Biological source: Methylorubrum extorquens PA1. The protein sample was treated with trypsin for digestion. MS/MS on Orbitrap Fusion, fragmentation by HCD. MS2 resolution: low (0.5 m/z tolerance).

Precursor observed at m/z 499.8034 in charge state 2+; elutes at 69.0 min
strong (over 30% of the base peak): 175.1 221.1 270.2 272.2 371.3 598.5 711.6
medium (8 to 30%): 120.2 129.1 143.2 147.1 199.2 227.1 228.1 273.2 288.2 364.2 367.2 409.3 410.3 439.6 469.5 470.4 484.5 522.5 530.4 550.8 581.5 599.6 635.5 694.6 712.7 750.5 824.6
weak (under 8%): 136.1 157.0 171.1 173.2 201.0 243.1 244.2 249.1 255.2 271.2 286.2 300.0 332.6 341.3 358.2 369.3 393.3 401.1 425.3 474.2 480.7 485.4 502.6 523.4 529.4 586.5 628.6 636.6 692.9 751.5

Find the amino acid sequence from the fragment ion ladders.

Precursor: m/z 499.8034; charge: 2+; neutral mass: 997.592 Da.

y series | from C-terminus | start H2O + H+ (19.018):
y2 272.2: +253.2 = a gap that may be P + R (this step gives no order)
y3 371.3: +99.1 = V
y4 484.5: +113.2 = L/I
y5 598.5: +114.0 = N
y6 711.6: +113.1 = L/I
y7 824.6: +113.0 = L/I
Final y -> MH+: 174.0 = perhaps S + S

The b series goes from the N-terminus, and its starting value is a proton (1.007):
b? 288.2: +287.2 = a gap that may be M + R, or T + W (this step gives no order)
b? 401.1: +112.9 = L/I

Sequence with mass gaps: <gap 174.0>LLNLV<gap 253.2>. Leu and Ile weigh the same, so both are written L.

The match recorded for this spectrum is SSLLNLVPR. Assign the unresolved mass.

174.0 = SS (calculated 174.064)
253.2 = PR (calculated 253.154)
Its calculated mass is 997.592 Da, and the precursor gives 997.592.

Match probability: 0.99
Fragment matches: 147.1 -> a2; 175.1 -> y1 or b2; 255.2 -> y2-17; 270.2 -> b3-18; 272.2 -> y2; 288.2 -> b3; 371.3 -> y3; 401.1 -> b4; 484.5 -> y4; 485.4 -> y4+i; 598.5 -> y5; 599.6 -> y5+i; 711.6 -> y6; 712.7 -> y6+i; 824.6 -> y7